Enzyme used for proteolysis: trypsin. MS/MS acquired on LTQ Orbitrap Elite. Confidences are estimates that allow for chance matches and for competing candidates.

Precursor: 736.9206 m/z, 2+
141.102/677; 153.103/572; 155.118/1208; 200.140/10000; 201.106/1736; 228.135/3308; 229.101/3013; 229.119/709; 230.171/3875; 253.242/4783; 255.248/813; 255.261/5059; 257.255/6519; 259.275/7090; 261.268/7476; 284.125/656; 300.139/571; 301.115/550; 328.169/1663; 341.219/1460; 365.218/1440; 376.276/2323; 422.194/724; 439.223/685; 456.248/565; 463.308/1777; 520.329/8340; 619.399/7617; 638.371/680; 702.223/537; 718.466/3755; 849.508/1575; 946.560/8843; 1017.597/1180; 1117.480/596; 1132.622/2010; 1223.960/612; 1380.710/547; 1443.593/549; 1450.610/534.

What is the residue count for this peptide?
Length: 12 residues.

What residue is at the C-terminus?
It is lysine (K).

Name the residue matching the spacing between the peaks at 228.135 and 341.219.
That is a gap of 113.084, so it matches leucine or isoleucine (L/I) (residue mass 113.084).

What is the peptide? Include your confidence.
  NLLDAPMVVGSK[+229.1629] (0.99)

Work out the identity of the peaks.
m/z 200.140: a2
m/z 201.106: int(PM-CO)
m/z 228.135: b2
m/z 229.101: int(PM)
m/z 229.119: int(LD)
m/z 230.171: whole tag
m/z 284.125: int(DAP)
m/z 300.139: int(APM)
m/z 328.169: int(PMV)
m/z 341.219: b3
m/z 376.276: y1
m/z 439.223: b4-NH3
m/z 456.248: b4
m/z 463.308: y2
m/z 520.329: y3
m/z 619.399: y4
m/z 718.466: y5
m/z 849.508: y6
m/z 946.560: y7
m/z 1017.597: y8
m/z 1132.622: y9

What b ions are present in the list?
b2, b3 and b4.

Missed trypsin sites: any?
No, none.

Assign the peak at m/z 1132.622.
The annotation at m/z 1132.622 is y9, which stands for the last 9 residues (DAPMVVGSK), charge 1+.

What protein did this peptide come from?
Dolichyl-diphosphooligosaccharide--protein glycosyltransferase 48 kDa subunit (MGAL_10B064846, A0A8B6EYM9), residues 159 to 170 (not unique: other genes encoding it, 1).